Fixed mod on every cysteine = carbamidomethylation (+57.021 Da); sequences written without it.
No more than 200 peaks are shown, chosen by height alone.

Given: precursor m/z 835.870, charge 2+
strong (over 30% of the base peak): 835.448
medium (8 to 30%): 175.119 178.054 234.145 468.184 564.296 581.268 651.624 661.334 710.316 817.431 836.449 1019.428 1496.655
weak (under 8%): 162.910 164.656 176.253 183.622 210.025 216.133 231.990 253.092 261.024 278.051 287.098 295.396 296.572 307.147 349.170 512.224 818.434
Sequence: TGGHDLASGEFSYDSK [90%]
Elemental formula: C71H103N19O28
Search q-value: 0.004
Annotated peaks:
234.15	y_2
1019.43	y_9
468.18	b_5
581.27	b_6
349.17	y_3
216.13	y_2-H2O

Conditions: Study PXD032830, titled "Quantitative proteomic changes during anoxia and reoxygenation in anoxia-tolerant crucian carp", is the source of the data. Experimental condition: organism: Carassius carassius. Cleaved with trypsin. Instrument for these spectra: Q Exactive.